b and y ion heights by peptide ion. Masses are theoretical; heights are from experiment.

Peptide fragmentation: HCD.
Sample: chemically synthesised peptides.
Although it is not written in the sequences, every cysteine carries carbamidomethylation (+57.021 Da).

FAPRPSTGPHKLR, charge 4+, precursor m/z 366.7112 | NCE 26
175.119 1 y1
219.113 4 b2
277.182 1 y4++
288.203 2 y2
325.708 2 y5++
354.219 1 y6++
383.560 1 y10+++
404.743 1 y7++
415.911 100 y11+++
416.298 4 y3
439.590 26 y12+++
448.259 1 y8++
496.785 4 y9++
553.357 3 y4
623.362 1 y11++
650.410 1 y5
707.431 1 y6
808.479 1 y7

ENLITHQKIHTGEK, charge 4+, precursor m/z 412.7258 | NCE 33
147.113 38 y1
167.092 13 y3++
244.093 8 b2
276.155 7 y2
286.145 12 y5++
333.177 23 y3
342.687 5 y6++
359.865 53 y9+++
393.547 100 y10+++
406.735 6 y7++
431.242 26 y11+++
434.225 53 y4
468.937 6 y12+++
470.764 15 y8++
501.263 4 b13+++
539.294 52 y9++
571.283 34 y5
589.817 52 y10++
646.359 14 y11++
684.367 20 y6
812.462 20 y7
940.521 16 y8

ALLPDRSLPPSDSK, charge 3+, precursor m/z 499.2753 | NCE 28
147.113 4 y1
185.128 23 b2
234.145 11 y2
298.213 4 b3
315.658 9 y6++
349.172 1 y3
377.216 1 b7++
493.767 4 y9++
533.257 8 y5
551.280 2 y10++
599.807 100 y11++
630.309 15 y6
656.349 56 y12++
712.891 3 y13++
753.425 3 b7
866.509 6 b8

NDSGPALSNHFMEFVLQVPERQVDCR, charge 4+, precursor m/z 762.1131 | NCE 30
175.119 9 y1
230.077 63 b2
335.150 94 y2
530.254 7 y8++
579.788 5 y9++
700.359 39 y11++
749.893 16 y12++
768.705 9 y18+++
797.716 29 y19+++
823.428 33 y13++
835.411 37 y20+++
859.090 16 y21+++
887.949 27 y14++
891.441 67 y22+++
910.448 81 y23+++
939.458 100 y24+++
953.469 43 y15++
1027.003 46 y16++
1042.499 6 b19++
1095.533 23 y17++
1196.070 46 y19++

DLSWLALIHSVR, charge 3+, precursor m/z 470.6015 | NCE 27
175.119 6 y1
229.118 45 b2
249.643 11 y4++
274.187 3 y2
306.185 8 y5++
316.150 9 b3
361.219 16 y3
362.727 14 y6++
398.245 41 y7++
454.787 70 y8++
498.278 46 y4
502.230 1 b4
547.827 29 y9++
591.343 100 y10++
611.362 41 y5
724.446 35 y6
795.484 66 y7
908.568 40 y8

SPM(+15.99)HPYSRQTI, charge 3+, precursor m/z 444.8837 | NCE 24
132.102 6 y1
185.092 8 b2
235.097 4 b4++
365.155 4 b6++
432.732 100 y7++
469.186 20 b4
501.262 9 y8++
550.751 5 b9++
574.779 51 y9++
601.275 13 b10++
604.341 20 y5
623.306 69 y10++
767.405 9 y6
864.457 22 y7
1001.516 2 y8

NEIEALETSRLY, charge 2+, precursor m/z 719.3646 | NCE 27
182.081 7 y1
244.093 93 b2
295.165 10 y2
357.177 54 b3
451.266 7 y3
486.219 19 b4
538.298 15 y4
557.257 22 b5
572.286 9 b10++
597.822 4 y10++
639.346 36 y5
670.341 7 b6
768.389 67 y6
799.383 3 b7
881.473 51 y7
952.510 65 y8
1081.552 100 y9
1143.564 13 b10
1194.636 44 y10
1256.648 4 b11
1323.679 1 y11

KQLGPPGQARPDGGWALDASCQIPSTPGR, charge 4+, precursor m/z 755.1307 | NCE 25
175.119 5 y1
307.666 17 y6++
329.193 13 y3
364.208 3 y7++
430.241 3 y4
517.273 4 y5
539.615 4 b16+++
577.309 5 b17+++
614.326 100 y6
615.652 5 b18+++
639.331 4 b19+++
668.341 5 b20+++
680.360 9 b14++
701.343 3 y13++
736.862 4 y14++
764.371 6 b22+++
773.400 19 b15++
802.066 7 b23+++
808.918 27 b16++
855.468 9 y8
858.412 6 y16++
864.419 3 y25+++
865.460 16 b17++
922.974 16 b18++
958.492 17 b19++
1002.008 22 b20++
1015.499 4 y9
1082.024 5 b21++
1102.531 4 y10
1146.053 20 b22++
1202.595 11 b23++

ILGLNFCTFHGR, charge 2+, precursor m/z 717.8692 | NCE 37
175.119 22 y1
227.175 48 b2
232.140 42 y2
284.197 75 b3
369.199 36 y3
516.268 22 y4
519.732 10 y8++
604.785 8 y10++
617.315 47 y5
777.346 71 y6
924.414 68 y7
1038.457 95 y8
1151.542 16 y9
1208.563 100 y10
1321.647 13 y11

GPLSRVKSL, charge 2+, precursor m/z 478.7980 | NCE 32
132.102 19 y1
155.081 85 b2
219.134 49 y2
268.166 10 b3
347.229 10 y3
369.735 13 b7++
413.251 58 b8++
450.287 25 y8++
511.299 19 b5
602.398 11 y5
610.367 20 b6
689.430 100 y6
738.462 79 b7
802.515 88 y7
825.494 6 b8